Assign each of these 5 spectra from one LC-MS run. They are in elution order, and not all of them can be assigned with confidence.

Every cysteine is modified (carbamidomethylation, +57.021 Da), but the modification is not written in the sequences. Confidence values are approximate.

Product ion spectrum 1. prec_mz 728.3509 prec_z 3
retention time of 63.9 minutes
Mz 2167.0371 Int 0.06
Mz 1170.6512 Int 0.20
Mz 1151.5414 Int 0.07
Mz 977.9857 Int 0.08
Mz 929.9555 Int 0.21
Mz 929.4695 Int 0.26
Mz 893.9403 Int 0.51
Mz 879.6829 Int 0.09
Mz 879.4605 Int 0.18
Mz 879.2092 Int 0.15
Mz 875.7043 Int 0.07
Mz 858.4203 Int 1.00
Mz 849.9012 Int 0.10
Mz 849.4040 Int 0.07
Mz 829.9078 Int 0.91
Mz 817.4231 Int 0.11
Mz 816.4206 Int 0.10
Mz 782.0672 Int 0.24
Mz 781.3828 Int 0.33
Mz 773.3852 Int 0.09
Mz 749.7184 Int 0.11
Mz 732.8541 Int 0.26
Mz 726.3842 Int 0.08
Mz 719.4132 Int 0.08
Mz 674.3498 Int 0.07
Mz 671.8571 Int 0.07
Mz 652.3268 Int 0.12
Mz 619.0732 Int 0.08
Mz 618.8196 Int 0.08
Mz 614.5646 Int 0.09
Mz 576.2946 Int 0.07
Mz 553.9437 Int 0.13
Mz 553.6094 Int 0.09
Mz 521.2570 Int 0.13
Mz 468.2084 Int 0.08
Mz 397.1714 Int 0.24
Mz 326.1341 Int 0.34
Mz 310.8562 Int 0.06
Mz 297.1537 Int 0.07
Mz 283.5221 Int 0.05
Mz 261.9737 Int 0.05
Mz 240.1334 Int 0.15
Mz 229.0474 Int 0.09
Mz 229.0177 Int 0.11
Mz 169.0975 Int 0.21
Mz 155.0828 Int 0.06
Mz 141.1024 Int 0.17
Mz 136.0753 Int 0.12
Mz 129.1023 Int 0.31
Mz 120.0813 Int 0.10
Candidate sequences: {"(ac)-ADPAAGPPPSEGEESTVRFAR": "high, 90%"}
Calculated mass: 2182.0291 Da | Organism: Homo sapiens | Neutral mass: 2182.031 Da
Ion assignments:
Mz 2167.0371 Int 0.06 ?
Mz 1170.6512 Int 0.20 ?
Mz 1151.5414 Int 0.07 ?
Mz 977.9857 Int 0.08 y19++
Mz 929.9555 Int 0.21 ?
Mz 929.4695 Int 0.26 ?
Mz 893.9403 Int 0.51 y17++
Mz 879.6829 Int 0.09 ?
Mz 879.4605 Int 0.18 ?
Mz 879.2092 Int 0.15 ?
Mz 875.7043 Int 0.07 ?
Mz 858.4203 Int 1.00 y16++
Mz 849.9012 Int 0.10 y16-NH3++
Mz 849.4040 Int 0.07 ?
Mz 829.9078 Int 0.91 y15++
Mz 817.4231 Int 0.11 ?
Mz 816.4206 Int 0.10 ?
Mz 782.0672 Int 0.24 ?
Mz 781.3828 Int 0.33 y14++
Mz 773.3852 Int 0.09 ?
Mz 749.7184 Int 0.11 ?
Mz 732.8541 Int 0.26 y13++
Mz 726.3842 Int 0.08 ?
Mz 719.4132 Int 0.08 ?
Mz 674.3498 Int 0.07 ?
Mz 671.8571 Int 0.07 ?
Mz 652.3268 Int 0.12 y19+++
Mz 619.0732 Int 0.08 ?
Mz 618.8196 Int 0.08 ?
Mz 614.5646 Int 0.09 ?
Mz 576.2946 Int 0.07 y10++
Mz 553.9437 Int 0.13 ?
Mz 553.6094 Int 0.09 ?
Mz 521.2570 Int 0.13 ?
Mz 468.2084 Int 0.08 b5
Mz 397.1714 Int 0.24 b4
Mz 326.1341 Int 0.34 b3
Mz 310.8562 Int 0.06 ?
Mz 297.1537 Int 0.07 internal-PAAG
Mz 283.5221 Int 0.05 ?
Mz 261.9737 Int 0.05 ?
Mz 240.1334 Int 0.15 internal-PAA
Mz 229.0474 Int 0.09 ?
Mz 229.0177 Int 0.11 ?
Mz 169.0975 Int 0.21 internal-PA
Mz 155.0828 Int 0.06 internal-GP
Mz 141.1024 Int 0.17 internal-PA-CO
Mz 136.0753 Int 0.12 ?
Mz 129.1023 Int 0.31 ?
Mz 120.0813 Int 0.10 immonium F

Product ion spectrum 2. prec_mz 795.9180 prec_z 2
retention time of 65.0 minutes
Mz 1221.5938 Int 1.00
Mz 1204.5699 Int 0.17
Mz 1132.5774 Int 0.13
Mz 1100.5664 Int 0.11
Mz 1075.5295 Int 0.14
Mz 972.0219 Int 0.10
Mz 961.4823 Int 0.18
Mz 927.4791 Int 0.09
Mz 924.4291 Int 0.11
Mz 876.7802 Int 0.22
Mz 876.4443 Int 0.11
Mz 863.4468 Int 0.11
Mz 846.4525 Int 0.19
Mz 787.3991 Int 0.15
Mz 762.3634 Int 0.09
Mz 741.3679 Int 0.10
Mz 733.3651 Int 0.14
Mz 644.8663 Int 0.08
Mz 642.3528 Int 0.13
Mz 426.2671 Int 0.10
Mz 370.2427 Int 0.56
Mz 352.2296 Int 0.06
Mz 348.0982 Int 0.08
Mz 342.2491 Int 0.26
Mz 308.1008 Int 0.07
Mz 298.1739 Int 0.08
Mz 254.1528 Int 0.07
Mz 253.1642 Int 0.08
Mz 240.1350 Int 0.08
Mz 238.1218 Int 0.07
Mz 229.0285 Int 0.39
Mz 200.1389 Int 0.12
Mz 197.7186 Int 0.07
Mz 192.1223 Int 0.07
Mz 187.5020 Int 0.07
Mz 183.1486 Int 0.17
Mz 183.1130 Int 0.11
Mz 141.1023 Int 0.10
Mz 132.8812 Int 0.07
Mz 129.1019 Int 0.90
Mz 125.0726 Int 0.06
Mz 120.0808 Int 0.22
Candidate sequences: {"KAAVPSIKFCLDNGA": "low, 60%", "another sequence or form": "low, 40%"}
Neutral mass: 1589.821 Da
Ion assignments:
Mz 1221.5938 Int 1.00 y11
Mz 1204.5699 Int 0.17 y11-NH3
Mz 1132.5774 Int 0.13 ?
Mz 1100.5664 Int 0.11 ?
Mz 1075.5295 Int 0.14 ?
Mz 972.0219 Int 0.10 ?
Mz 961.4823 Int 0.18 ?
Mz 927.4791 Int 0.09 ?
Mz 924.4291 Int 0.11 y8
Mz 876.7802 Int 0.22 ?
Mz 876.4443 Int 0.11 ?
Mz 863.4468 Int 0.11 ?
Mz 846.4525 Int 0.19 ?
Mz 787.3991 Int 0.15 prec-NH3++
Mz 762.3634 Int 0.09 ?
Mz 741.3679 Int 0.10 ?
Mz 733.3651 Int 0.14 internal-PSIKFC
Mz 644.8663 Int 0.08 ?
Mz 642.3528 Int 0.13 ?
Mz 426.2671 Int 0.10 ?
Mz 370.2427 Int 0.56 b4
Mz 352.2296 Int 0.06 b4-H2O
Mz 348.0982 Int 0.08 ?
Mz 342.2491 Int 0.26 a4
Mz 308.1008 Int 0.07 ?
Mz 298.1739 Int 0.08 internal-PSI
Mz 254.1528 Int 0.07 b3-NH3
Mz 253.1642 Int 0.08 b3-H2O
Mz 240.1350 Int 0.08 ?
Mz 238.1218 Int 0.07 ?
Mz 229.0285 Int 0.39 ?
Mz 200.1389 Int 0.12 b2
Mz 197.7186 Int 0.07 ?
Mz 192.1223 Int 0.07 ?
Mz 187.5020 Int 0.07 ?
Mz 183.1486 Int 0.17 ?
Mz 183.1130 Int 0.11 b2-NH3
Mz 141.1023 Int 0.10 ?
Mz 132.8812 Int 0.07 ?
Mz 129.1019 Int 0.90 ?
Mz 125.0726 Int 0.06 ?
Mz 120.0808 Int 0.22 immonium F

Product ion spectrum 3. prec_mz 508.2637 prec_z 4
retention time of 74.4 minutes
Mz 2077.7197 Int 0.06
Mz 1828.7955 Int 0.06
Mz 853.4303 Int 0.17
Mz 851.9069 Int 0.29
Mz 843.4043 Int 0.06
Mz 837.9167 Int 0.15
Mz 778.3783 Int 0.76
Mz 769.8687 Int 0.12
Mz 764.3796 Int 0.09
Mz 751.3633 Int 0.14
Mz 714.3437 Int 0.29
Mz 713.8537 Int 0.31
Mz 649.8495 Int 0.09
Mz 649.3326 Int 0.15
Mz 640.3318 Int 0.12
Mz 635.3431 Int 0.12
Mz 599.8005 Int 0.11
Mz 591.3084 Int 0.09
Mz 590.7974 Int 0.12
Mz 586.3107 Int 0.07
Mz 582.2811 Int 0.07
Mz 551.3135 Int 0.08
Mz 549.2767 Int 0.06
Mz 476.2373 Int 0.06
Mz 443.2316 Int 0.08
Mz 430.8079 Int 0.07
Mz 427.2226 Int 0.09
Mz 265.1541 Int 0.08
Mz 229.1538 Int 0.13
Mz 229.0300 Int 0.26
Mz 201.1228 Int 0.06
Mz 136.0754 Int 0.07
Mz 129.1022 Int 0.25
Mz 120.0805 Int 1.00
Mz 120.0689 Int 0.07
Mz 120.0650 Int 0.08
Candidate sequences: {"KSGGRTEHPFTVEEFVLP": "high, 90%"}
Calculated mass: 2029.0269 Da | Organism: Homo sapiens | Neutral mass: 2029.026 Da
Ion assignments:
Mz 2077.7197 Int 0.06 ?
Mz 1828.7955 Int 0.06 ?
Mz 853.4303 Int 0.17 b8
Mz 851.9069 Int 0.29 b15++
Mz 843.4043 Int 0.06 b15-NH3++
Mz 837.9167 Int 0.15 ?
Mz 778.3783 Int 0.76 b14++
Mz 769.8687 Int 0.12 b14-NH3++
Mz 764.3796 Int 0.09 ?
Mz 751.3633 Int 0.14 ?
Mz 714.3437 Int 0.29 ?
Mz 713.8537 Int 0.31 b13++
Mz 649.8495 Int 0.09 ?
Mz 649.3326 Int 0.15 b12++
Mz 640.3318 Int 0.12 b12-H2O++
Mz 635.3431 Int 0.12 ?
Mz 599.8005 Int 0.11 b11++
Mz 591.3084 Int 0.09 ?
Mz 590.7974 Int 0.12 b11-H2O++
Mz 586.3107 Int 0.07 ?
Mz 582.2811 Int 0.07 ?
Mz 551.3135 Int 0.08 ?
Mz 549.2767 Int 0.06 b10++
Mz 476.2373 Int 0.06 b13+++
Mz 443.2316 Int 0.08 ?
Mz 430.8079 Int 0.07 ?
Mz 427.2226 Int 0.09 b8++
Mz 265.1541 Int 0.08 ?
Mz 229.1538 Int 0.13 y2
Mz 229.0300 Int 0.26 ?
Mz 201.1228 Int 0.06 internal-TV
Mz 136.0754 Int 0.07 ?
Mz 129.1022 Int 0.25 ?
Mz 120.0805 Int 1.00 immonium F
Mz 120.0689 Int 0.07 ?
Mz 120.0650 Int 0.08 ?

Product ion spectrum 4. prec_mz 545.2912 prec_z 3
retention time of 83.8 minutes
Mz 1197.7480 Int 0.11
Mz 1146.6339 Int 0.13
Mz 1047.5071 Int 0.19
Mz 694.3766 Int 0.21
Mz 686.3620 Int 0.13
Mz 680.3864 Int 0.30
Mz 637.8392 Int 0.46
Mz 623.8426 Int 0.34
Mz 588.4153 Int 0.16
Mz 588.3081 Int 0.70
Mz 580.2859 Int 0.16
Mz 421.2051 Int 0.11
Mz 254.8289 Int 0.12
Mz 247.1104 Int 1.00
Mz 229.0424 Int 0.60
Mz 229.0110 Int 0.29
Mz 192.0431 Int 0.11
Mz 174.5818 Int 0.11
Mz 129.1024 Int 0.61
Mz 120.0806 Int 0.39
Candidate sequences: {"KNFNICLERVIPM": "high, 90%"}
Calculated mass: 1632.8480 Da | Organism: Homo sapiens | Neutral mass: 1632.852 Da
Ion assignments:
Mz 1197.7480 Int 0.11 ?
Mz 1146.6339 Int 0.13 ?
Mz 1047.5071 Int 0.19 ?
Mz 694.3766 Int 0.21 b11++
Mz 686.3620 Int 0.13 ?
Mz 680.3864 Int 0.30 ?
Mz 637.8392 Int 0.46 b10++
Mz 623.8426 Int 0.34 ?
Mz 588.4153 Int 0.16 ?
Mz 588.3081 Int 0.70 b9++
Mz 580.2859 Int 0.16 ?
Mz 421.2051 Int 0.11 ?
Mz 254.8289 Int 0.12 ?
Mz 247.1104 Int 1.00 y2
Mz 229.0424 Int 0.60 ?
Mz 229.0110 Int 0.29 ?
Mz 192.0431 Int 0.11 ?
Mz 174.5818 Int 0.11 ?
Mz 129.1024 Int 0.61 ?
Mz 120.0806 Int 0.39 immonium F

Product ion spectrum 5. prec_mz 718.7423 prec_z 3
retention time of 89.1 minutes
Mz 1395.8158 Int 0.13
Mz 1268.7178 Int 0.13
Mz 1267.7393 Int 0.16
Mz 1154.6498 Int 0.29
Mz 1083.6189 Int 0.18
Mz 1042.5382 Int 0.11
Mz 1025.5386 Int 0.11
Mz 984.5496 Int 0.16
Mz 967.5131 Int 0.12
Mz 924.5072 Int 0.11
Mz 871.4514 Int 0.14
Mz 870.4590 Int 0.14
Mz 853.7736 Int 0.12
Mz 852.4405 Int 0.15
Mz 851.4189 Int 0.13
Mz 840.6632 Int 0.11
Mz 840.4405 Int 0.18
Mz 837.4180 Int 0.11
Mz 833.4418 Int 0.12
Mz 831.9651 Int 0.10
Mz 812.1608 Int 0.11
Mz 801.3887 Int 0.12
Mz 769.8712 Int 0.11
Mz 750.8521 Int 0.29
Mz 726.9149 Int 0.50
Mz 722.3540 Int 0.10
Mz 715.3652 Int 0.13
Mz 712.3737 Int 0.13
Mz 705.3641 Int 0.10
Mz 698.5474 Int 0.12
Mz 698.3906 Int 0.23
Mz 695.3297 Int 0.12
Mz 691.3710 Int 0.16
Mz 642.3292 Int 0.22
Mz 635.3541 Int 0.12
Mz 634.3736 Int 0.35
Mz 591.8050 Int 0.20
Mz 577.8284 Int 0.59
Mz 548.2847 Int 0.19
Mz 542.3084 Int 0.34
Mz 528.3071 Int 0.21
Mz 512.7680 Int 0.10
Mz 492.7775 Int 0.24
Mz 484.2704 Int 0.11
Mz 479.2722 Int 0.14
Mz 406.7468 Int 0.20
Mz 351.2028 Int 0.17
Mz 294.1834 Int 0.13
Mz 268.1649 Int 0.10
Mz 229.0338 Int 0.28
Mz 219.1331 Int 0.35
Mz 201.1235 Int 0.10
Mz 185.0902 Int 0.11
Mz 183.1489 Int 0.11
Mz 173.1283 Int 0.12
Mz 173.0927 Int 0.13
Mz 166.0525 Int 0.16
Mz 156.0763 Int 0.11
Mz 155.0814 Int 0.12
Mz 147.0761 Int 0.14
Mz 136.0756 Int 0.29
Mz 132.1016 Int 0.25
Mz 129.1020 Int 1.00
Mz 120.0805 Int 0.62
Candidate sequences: {"KGSRIEIEAVAIQGPLTTASL": "high, 90%"}
Calculated mass: 2153.2056 Da | Organism: Homo sapiens | Neutral mass: 2153.205 Da
Ion assignments:
Mz 1395.8158 Int 0.13 b13
Mz 1268.7178 Int 0.13 ?
Mz 1267.7393 Int 0.16 b12
Mz 1154.6498 Int 0.29 b11
Mz 1083.6189 Int 0.18 b10
Mz 1042.5382 Int 0.11 ?
Mz 1025.5386 Int 0.11 ?
Mz 984.5496 Int 0.16 b9
Mz 967.5131 Int 0.12 b9-NH3
Mz 924.5072 Int 0.11 b18-NH3++
Mz 871.4514 Int 0.14 ?
Mz 870.4590 Int 0.14 y9-NH3
Mz 853.7736 Int 0.12 ?
Mz 852.4405 Int 0.15 ?
Mz 851.4189 Int 0.13 ?
Mz 840.6632 Int 0.11 ?
Mz 840.4405 Int 0.18 ?
Mz 837.4180 Int 0.11 ?
Mz 833.4418 Int 0.12 ?
Mz 831.9651 Int 0.10 b16++
Mz 812.1608 Int 0.11 ?
Mz 801.3887 Int 0.12 ?
Mz 769.8712 Int 0.11 ?
Mz 750.8521 Int 0.29 ?
Mz 726.9149 Int 0.50 b14++
Mz 722.3540 Int 0.10 ?
Mz 715.3652 Int 0.13 ?
Mz 712.3737 Int 0.13 ?
Mz 705.3641 Int 0.10 ?
Mz 698.5474 Int 0.12 ?
Mz 698.3906 Int 0.23 b13++
Mz 695.3297 Int 0.12 ?
Mz 691.3710 Int 0.16 ?
Mz 642.3292 Int 0.22 ?
Mz 635.3541 Int 0.12 ?
Mz 634.3736 Int 0.35 b12++
Mz 591.8050 Int 0.20 ?
Mz 577.8284 Int 0.59 b11++
Mz 548.2847 Int 0.19 ?
Mz 542.3084 Int 0.34 b10++
Mz 528.3071 Int 0.21 ?
Mz 512.7680 Int 0.10 ?
Mz 492.7775 Int 0.24 b9++
Mz 484.2704 Int 0.11 b9-NH3++
Mz 479.2722 Int 0.14 ?
Mz 406.7468 Int 0.20 ?
Mz 351.2028 Int 0.17 ?
Mz 294.1834 Int 0.13 ?
Mz 268.1649 Int 0.10 internal-GPL
Mz 229.0338 Int 0.28 ?
Mz 219.1331 Int 0.35 y2
Mz 201.1235 Int 0.10 y2-H2O
Mz 185.0902 Int 0.11 ?
Mz 183.1489 Int 0.11 ?
Mz 173.1283 Int 0.12 ?
Mz 173.0927 Int 0.13 ?
Mz 166.0525 Int 0.16 ?
Mz 156.0763 Int 0.11 ?
Mz 155.0814 Int 0.12 ?
Mz 147.0761 Int 0.14 ?
Mz 136.0756 Int 0.29 ?
Mz 132.1016 Int 0.25 y1
Mz 129.1020 Int 1.00 ?
Mz 120.0805 Int 0.62 ?

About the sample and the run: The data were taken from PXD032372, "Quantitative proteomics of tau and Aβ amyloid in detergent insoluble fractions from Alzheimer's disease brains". Source organism: Homo sapiens. Experimental condition: material: frontal cortex; clinical group: Alzheimer's disease. The protease here was Lys-N. MS/MS on Orbitrap Eclipse, fragmentation by HCD.